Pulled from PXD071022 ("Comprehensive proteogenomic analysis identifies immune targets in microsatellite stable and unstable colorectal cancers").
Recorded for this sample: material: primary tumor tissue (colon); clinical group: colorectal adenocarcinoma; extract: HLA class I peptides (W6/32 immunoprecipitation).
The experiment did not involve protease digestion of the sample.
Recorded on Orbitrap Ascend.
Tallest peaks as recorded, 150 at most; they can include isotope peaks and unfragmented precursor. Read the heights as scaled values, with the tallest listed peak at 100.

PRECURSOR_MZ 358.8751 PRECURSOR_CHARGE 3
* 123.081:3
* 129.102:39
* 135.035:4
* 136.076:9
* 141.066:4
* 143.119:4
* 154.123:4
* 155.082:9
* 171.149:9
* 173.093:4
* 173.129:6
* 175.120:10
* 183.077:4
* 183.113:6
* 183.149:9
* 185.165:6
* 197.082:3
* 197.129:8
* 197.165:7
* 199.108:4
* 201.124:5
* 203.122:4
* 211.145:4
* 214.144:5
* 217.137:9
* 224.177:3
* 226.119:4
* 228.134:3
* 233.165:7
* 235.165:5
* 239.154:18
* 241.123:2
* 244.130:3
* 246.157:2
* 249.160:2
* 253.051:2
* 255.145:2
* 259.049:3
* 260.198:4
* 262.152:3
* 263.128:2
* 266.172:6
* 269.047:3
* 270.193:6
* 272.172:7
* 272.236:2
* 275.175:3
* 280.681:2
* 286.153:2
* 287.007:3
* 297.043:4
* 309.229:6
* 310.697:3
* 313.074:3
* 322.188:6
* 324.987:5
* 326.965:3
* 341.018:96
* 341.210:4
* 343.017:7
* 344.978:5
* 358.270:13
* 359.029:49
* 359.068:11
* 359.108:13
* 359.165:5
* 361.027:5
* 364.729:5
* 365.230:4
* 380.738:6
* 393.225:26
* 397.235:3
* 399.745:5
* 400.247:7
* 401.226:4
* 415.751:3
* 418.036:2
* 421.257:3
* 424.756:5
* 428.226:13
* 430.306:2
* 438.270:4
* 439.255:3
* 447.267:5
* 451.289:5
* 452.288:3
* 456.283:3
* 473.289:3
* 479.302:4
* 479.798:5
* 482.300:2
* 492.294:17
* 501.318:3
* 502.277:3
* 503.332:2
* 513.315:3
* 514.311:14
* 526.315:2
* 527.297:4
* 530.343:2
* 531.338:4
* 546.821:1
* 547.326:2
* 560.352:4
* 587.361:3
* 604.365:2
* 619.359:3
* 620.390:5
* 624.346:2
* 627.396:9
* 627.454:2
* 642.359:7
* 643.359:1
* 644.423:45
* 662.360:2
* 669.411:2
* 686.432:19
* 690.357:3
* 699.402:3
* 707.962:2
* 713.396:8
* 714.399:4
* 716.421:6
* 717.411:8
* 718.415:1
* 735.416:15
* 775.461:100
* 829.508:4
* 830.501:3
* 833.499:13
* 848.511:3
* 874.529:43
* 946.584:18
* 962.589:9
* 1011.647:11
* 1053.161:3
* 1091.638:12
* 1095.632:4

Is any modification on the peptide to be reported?
No, none.

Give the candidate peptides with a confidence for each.
- EAVMILRSR	99%

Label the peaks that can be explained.
175.120: y1; 262.152: y2; 531.338: y4; 266.172: y4(2+); 644.423: y5; 775.461: y6; 874.529: y7; 473.289: y8(2+); 400.247: y3-H2O; 401.226: y3-NH3; 514.311: y4-NH3; 627.396: y5-NH3; 183.077: b2-H2O; 173.093: a2

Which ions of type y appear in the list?
y1, y2, y4, y5, y6, y7 and y8.